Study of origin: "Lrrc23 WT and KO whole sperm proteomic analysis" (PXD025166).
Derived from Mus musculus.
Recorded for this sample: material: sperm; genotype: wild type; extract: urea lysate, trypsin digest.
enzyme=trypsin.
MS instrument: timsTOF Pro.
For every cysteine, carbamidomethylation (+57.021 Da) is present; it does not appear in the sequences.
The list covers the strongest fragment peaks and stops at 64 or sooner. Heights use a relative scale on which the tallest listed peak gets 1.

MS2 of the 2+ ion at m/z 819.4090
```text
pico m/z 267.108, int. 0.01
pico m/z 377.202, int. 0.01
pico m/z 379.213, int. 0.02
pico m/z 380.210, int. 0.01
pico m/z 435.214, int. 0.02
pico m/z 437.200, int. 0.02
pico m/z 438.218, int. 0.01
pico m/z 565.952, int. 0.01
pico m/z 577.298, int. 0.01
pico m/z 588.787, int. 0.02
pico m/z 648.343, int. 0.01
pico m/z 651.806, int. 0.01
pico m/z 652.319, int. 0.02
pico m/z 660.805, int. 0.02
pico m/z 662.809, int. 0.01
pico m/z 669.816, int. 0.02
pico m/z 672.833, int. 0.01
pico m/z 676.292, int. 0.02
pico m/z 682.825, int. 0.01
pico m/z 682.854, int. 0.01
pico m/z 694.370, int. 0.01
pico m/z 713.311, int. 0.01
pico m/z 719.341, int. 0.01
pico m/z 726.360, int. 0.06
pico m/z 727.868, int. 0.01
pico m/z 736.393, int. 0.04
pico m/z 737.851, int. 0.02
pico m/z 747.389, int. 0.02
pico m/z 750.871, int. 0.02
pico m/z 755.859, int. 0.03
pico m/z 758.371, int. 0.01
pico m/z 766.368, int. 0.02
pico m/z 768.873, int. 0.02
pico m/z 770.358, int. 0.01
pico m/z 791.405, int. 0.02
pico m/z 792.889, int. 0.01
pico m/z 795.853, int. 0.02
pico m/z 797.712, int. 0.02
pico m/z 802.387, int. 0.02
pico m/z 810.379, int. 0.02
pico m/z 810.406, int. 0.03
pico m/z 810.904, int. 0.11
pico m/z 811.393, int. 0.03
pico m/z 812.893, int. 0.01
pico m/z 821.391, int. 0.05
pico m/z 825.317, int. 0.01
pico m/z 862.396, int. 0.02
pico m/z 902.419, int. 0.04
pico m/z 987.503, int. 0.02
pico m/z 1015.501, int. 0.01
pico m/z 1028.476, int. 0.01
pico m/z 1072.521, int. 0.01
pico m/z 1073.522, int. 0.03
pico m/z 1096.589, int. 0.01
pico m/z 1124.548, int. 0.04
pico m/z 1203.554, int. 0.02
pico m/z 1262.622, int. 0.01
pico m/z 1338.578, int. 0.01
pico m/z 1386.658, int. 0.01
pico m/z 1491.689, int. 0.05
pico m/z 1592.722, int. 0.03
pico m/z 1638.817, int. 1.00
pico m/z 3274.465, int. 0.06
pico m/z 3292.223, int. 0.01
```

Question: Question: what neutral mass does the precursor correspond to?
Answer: Result 1636.803 Da; calc: (m/z − 1.00728) × 2.

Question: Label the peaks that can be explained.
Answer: 377.202 = y3, 902.419 = y7, 1015.501 = y8, 1072.521 = y9, 669.816 = y11 2+, 726.360 = y12 2+, 736.393 = b7, 987.503 = b9, 1124.548 = b10, 1491.689 = b13, 660.805 = y11-H2O 2+, 672.833 = b12-H2O 2+, 737.851 = b13-NH3 2+, 810.406 = precursor-H2O 2+, 810.904 = precursor-NH3 2+

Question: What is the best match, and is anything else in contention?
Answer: SVLHEGLHNHHTEK
Assignment confidence: almost certain

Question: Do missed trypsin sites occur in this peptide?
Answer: Zero.

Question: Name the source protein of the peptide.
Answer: Ig gamma-1 chain C region, membrane-bound form (Ighg1, P01869), residues 303 to 316; it is shared, with other genes numbering 4.

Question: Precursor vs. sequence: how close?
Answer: The calculated m/z equals 819.4108; accordingly, the error equals -2.2 ppm.

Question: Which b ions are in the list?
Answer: b7, b9, b10 and b13.